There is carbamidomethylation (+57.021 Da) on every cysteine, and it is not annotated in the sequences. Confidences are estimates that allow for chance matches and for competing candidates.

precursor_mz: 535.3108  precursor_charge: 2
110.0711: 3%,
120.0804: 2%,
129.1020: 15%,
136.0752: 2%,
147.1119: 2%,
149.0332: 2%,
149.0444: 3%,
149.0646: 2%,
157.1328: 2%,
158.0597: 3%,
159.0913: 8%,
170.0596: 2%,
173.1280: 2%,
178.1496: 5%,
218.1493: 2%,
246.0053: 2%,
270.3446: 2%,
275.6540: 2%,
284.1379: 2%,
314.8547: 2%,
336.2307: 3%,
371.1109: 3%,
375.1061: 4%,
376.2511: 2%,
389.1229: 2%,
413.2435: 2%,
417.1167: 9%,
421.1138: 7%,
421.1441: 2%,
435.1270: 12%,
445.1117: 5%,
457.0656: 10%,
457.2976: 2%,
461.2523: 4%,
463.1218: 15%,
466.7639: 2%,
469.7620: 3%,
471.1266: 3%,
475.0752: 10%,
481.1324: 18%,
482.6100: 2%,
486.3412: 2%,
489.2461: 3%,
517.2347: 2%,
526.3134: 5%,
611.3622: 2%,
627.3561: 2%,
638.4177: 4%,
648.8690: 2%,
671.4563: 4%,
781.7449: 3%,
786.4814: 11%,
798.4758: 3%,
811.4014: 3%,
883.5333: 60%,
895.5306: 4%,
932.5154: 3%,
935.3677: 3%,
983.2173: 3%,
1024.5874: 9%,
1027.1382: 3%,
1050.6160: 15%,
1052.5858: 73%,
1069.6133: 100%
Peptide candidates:
- WPDGKRVVL: 0.98
Elemental formula: C50H80N14O12 | Mass error: -0.9 ppm | Intensity explained: 39% | Protein: S-adenosylhomocysteine hydrolase-like protein 1 (AHCYL1, O43865) | Species: Homo sapiens | Residues the ladder does not order: G4-K5, R6-V8
Peak assignments:
1069.6133,precursor
883.5333,y_8
786.4814,y_7
159.0913,imm. W
461.2523,b_8-NH3++
671.4563,y_6
469.7620,b_8++
336.2307,y_6++
486.3412,y_4
284.1379,b_2

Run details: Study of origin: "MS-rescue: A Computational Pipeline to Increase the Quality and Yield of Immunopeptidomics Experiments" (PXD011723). Sample: Homo sapiens. Immunopeptidomics of the Jurkat T-cell leukemia line, in which HLA class I peptides were isolated after cell lysis with different detergents at concentrations above or below their critical micelle concentration. The data serve to test a computational pipeline that refines peptide-spectrum assignment using the HLA allele binding specificities of the cell line. Detergent lysis, W6/32 anti-HLA class I immunoprecipitation, acid elution, reversed-phase prefractionation pooled into two fractions (odd/even), nano-UPLC-MS/MS on Orbitrap Fusion Lumos, unspecific cleavage, label-free. The workflow contained no protease digestion step. Acquired on Orbitrap Fusion Lumos.